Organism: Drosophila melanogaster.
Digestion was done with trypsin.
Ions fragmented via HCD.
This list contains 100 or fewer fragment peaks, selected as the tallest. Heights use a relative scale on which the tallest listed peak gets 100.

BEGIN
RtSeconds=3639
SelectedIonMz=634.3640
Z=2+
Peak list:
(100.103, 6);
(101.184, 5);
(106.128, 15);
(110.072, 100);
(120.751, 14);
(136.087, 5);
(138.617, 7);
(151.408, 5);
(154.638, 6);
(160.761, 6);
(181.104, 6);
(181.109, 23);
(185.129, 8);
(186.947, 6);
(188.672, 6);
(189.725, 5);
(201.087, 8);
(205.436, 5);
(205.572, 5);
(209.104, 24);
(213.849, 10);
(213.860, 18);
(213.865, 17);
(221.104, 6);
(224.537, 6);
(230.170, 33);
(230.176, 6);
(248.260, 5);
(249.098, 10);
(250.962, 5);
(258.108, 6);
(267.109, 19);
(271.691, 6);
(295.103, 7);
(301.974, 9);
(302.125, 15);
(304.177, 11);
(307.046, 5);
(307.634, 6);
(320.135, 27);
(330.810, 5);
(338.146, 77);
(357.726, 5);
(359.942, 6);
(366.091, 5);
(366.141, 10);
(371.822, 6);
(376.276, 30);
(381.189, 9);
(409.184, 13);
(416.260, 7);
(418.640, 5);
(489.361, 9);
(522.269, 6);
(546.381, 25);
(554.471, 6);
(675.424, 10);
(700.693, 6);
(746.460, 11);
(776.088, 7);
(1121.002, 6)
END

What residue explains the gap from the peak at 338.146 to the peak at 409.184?
Delta = 71.038; match: alanine (A) (residue mass 71.037).

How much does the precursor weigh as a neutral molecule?
First m/z − 1.00728, then × 2: 1266.713 Da.

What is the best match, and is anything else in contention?
AEHALAEGLK(tmt)
ID confidence: confident
Competing matches: none

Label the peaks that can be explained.
110.072 Imm-H; 181.109 internal HA-CO; 185.129 internal AL; 201.087 b2; 209.104 internal HA; 230.170 intact tag; 249.098 internal EH-H2O; 258.108 internal AEG; 267.109 internal EH; 320.135 b3-H2O; 338.146 b3; 376.276 y1; 381.189 a4; 409.184 b4; 489.361 y2; 522.269 b5; 546.381 y3; 675.424 y4; 746.460 y5

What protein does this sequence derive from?
Triosephosphate isomerase (Tpi, P29613), residues 112 to 121.

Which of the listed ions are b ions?
b2, b3, b4 and b5.